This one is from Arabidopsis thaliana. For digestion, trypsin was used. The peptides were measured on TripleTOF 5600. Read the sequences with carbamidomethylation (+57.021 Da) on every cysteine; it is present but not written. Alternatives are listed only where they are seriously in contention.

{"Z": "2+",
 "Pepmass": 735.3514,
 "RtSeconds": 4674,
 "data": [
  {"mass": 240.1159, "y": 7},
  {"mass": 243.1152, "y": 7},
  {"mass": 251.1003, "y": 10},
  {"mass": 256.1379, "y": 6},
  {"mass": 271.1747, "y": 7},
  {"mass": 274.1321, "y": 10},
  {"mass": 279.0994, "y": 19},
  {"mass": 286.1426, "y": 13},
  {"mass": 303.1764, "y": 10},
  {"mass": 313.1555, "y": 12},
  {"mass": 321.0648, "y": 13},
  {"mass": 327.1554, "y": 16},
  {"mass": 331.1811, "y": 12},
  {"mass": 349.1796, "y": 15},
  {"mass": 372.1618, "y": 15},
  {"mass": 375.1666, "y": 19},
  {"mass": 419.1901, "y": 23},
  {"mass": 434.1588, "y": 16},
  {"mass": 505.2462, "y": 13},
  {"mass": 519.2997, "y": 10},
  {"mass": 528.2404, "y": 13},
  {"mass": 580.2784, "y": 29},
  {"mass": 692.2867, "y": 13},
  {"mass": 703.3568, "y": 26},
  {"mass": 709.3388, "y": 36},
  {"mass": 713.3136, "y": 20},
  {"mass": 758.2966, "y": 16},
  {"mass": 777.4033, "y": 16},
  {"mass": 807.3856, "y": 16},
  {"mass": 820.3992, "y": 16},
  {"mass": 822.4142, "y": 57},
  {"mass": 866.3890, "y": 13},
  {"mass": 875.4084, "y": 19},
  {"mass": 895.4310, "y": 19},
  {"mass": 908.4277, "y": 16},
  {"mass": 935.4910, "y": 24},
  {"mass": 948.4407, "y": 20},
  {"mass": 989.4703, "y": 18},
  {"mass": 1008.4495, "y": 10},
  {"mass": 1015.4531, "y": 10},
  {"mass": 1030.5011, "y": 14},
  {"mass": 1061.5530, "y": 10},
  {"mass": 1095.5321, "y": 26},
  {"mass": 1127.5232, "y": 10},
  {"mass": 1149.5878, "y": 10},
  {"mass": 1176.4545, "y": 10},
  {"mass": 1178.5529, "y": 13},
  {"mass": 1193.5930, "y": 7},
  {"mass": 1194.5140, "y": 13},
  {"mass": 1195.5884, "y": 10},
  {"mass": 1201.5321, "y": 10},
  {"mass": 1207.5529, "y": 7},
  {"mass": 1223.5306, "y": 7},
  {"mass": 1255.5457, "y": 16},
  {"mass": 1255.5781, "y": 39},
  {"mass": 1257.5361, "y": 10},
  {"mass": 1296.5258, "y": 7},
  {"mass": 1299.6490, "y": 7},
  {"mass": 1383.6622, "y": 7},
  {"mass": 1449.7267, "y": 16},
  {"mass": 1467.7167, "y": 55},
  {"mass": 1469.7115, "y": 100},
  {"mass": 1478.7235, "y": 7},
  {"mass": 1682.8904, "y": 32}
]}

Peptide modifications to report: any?
No, none.

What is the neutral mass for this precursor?
1468.688 Da. Working: subtract the proton mass 1.00728 from the m/z, then multiply by 2.

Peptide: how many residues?
Length: 11 residues.

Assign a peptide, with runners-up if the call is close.
1. TICCILENYQR	high, 90%

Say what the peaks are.
m/z 303.1764: y(2)
m/z 580.2784: y(4)
m/z 709.3388: y(5)
m/z 822.4142: y(6)
m/z 935.4910: y(7)
m/z 1095.5321: y(8)
m/z 1255.5457: y(9)
m/z 375.1666: b(3)
m/z 692.2867: y(5)-NH3

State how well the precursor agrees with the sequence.
From the calculated m/z, 735.3474, an error of +5.4 ppm follows.

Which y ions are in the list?
y2, y4, y5, y6, y7, y8 and y9.

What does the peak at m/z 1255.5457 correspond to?
m/z 1255.5457 = y(9); the last 9 residues (CCILENYQR), charge 1+.